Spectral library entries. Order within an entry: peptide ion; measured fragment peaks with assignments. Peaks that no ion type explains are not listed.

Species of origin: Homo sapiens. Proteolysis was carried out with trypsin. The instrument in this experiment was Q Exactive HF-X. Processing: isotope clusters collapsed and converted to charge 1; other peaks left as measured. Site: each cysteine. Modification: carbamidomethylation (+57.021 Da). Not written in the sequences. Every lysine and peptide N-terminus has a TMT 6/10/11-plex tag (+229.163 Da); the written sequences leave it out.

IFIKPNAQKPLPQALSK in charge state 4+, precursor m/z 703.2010
120.081	62	Imm-F
230.170	700	whole tag
315.259	51	a1
343.254	95	b1
376.276	999	y1
463.308	120	y2
490.323	56	b2
576.393	52	y3
775.488	31	y5
872.541	239	y6
932.672	25	a4
960.665	107	b4
1082.678	92	y8
1370.858	26	b8
1700.117	33	a9
1728.115	172	b9
1850.126	68	y13
1910.257	221	a11
1938.256	297	b11
2163.362	73	b13
2234.392	36	b14
2467.537	48	y16
2809.781	524	precursor
ID confidence: 99%

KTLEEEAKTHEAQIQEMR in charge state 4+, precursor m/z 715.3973
110.071	177	Imm-H
175.119	122	y1
230.170	343	whole tag
306.160	136	y2
773.566	48	a3
875.442	74	y7
930.602	26	b4
1004.484	51	y8
1059.649	37	b5
1141.538	46	y9
1188.690	48	b6
1242.588	31	y10
1827.100	68	a10
1855.088	62	b10
1984.134	141	b11
2055.171	98	b12
2155.237	64	a13
2183.229	136	b13
2272.142	31	y17
2296.311	42	b14
2858.560	999	precursor
ID confidence: 99%